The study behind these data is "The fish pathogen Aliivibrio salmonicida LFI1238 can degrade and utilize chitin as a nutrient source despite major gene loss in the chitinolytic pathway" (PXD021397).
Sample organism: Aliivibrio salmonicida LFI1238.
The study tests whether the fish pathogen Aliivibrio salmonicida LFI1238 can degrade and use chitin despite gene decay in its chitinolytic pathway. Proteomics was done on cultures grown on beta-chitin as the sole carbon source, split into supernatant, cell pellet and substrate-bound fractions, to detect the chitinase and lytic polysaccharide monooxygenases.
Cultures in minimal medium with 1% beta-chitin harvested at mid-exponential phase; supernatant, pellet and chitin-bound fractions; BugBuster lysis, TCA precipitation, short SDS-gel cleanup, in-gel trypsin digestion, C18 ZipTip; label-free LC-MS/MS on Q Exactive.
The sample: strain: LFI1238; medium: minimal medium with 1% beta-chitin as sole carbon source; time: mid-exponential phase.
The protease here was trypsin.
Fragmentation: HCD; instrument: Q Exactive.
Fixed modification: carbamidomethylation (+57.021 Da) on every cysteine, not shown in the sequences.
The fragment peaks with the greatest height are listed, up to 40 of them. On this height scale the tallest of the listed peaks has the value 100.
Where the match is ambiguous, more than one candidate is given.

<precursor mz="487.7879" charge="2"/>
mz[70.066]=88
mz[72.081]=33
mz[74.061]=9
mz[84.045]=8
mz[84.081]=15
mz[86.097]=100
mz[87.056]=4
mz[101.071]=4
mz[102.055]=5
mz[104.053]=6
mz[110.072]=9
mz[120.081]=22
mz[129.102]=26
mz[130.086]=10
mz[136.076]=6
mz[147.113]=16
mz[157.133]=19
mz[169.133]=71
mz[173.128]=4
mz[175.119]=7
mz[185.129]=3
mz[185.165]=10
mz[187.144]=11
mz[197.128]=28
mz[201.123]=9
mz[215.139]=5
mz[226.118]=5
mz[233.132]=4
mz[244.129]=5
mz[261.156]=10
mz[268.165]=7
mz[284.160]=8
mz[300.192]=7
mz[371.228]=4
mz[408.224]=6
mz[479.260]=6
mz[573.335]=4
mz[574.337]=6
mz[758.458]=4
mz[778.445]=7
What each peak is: 147.113 = y1 | 261.156 = y2 | 408.224 = y3 | 479.260 = y4 | 778.445 = y7 | 197.128 = b2 | 284.160 = b3 | 129.102 = y1-H2O | 130.086 = y1-NH3 | 244.129 = y2-NH3 | 169.133 = a2 | 173.128 = internal-SL-CO | 201.123 = internal-SL | 300.192 = internal-VSL | 371.228 = internal-SLVA | 70.066 = immonium P | 72.081 = immonium V | 84.081 = immonium K-NH3 | 86.097 = immonium L/I | 87.056 = immonium N | 120.081 = immonium F
Shortlist:
1) PVSLVAFNK [very high]
Theoretical neutral mass: 973.5597 Da | Precursor mass error: +1.6 ppm | Bond coverage: 6 of 8 | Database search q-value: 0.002 | From protein: Large ribosomal subunit protein uL4 (rplD, B6EPS6) | Measured neutral mass: 973.561 Da | Order taken from the database: P1-V2, L4-V5